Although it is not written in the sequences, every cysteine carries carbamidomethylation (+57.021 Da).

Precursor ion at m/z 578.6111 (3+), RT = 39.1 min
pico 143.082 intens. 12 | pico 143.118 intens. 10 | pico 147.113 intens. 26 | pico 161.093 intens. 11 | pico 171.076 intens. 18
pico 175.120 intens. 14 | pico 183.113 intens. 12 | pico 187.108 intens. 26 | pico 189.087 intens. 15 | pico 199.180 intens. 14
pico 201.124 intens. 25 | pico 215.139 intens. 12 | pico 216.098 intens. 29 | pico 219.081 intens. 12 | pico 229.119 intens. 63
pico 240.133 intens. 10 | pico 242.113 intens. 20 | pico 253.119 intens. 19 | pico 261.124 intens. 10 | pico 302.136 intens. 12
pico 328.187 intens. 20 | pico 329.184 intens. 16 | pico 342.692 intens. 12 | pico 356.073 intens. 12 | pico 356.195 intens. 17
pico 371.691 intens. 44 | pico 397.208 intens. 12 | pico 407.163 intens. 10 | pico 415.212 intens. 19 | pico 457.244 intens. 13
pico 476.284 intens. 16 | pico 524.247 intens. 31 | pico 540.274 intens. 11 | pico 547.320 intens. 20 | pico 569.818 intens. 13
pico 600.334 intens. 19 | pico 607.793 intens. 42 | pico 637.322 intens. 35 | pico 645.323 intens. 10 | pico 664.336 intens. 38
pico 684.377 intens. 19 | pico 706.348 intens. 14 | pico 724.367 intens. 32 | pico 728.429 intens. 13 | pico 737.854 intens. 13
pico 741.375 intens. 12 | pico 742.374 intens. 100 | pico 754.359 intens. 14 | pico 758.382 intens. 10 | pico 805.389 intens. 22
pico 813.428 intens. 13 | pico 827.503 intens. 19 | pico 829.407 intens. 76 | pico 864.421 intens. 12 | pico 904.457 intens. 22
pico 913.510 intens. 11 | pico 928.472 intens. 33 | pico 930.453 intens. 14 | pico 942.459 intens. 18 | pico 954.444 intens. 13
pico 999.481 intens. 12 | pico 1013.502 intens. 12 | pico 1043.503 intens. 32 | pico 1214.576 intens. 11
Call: STAM[Oxidation]LSNAEEHATLSR
Chance of being right: 99%
PTMs: oxidation on M4; Formula: C69H116N22O28S; Theoretical neutral mass: 1732.8050 Da; Share of listed intensity explained: 23%; Neutral mass: 1732.811 Da; Stretches of unproven order: S1-T2, S6-N7, T13-S15
Annotated peaks:
y11++ 607.793
y12++ 664.336
y5 547.320
b3-H2O 242.113
y6 684.377
b2-H2O 171.076
y8 942.459
y4 476.284
b2 189.087
y1 175.120
y13++ 737.854
y7 813.428
y6++ 342.692
y9 1013.502
a2 161.093
y11 1214.576
b4 407.163

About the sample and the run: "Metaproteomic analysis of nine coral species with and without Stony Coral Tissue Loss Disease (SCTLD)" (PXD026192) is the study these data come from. Recorded for this sample: organism: Diploria labyrinthiformis; material: coral nubbin (tissue with skeleton). Cleaved with trypsin. The peptides were measured on Orbitrap Fusion Lumos.